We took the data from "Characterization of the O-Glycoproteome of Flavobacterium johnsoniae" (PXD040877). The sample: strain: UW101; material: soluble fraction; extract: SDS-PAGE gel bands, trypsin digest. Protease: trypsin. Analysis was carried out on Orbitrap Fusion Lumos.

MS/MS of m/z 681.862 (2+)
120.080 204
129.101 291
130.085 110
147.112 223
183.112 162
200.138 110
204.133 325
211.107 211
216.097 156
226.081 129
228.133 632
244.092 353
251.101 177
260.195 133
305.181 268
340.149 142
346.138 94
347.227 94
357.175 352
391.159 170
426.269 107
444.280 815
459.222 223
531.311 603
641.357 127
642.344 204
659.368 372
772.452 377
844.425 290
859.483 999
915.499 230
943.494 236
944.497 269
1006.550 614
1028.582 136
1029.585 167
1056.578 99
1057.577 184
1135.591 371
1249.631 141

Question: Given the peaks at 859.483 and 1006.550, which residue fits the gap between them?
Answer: The step is 147.067; phenylalanine (F) has residue mass 147.068 and matches it.

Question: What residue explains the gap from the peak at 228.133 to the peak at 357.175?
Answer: Here the gap is 129.042, a match for glutamate (E) with its residue mass of 129.043.

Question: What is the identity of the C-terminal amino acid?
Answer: Lysine (K).

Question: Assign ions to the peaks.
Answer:
immonium F 120.08
y1-H2O 129.10
y1-NH3 130.09
y1 147.11
a2 200.14
b2-NH3 211.11
internal QS 216.10
internal NE-H2O 226.08
b2 228.13
internal NE 244.09
y2 260.20
b3-NH3 340.15
y3 347.23
b3 357.18
internal NEF 391.16
y4-H2O 426.27
y4 444.28
y5 531.31
y6-H2O 641.36
y6-NH3 642.34
y6 659.37
y7 772.45
y8 859.48
y9 1006.55
y10 1135.59
y11 1249.63

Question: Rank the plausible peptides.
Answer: INEFSIQSPSLK
Assignment confidence: 99%

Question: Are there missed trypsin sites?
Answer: No missed cleavages.

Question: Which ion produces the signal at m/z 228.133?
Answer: Peak m/z 228.133 -> b2: the first 2 residues (IN), charge 1+.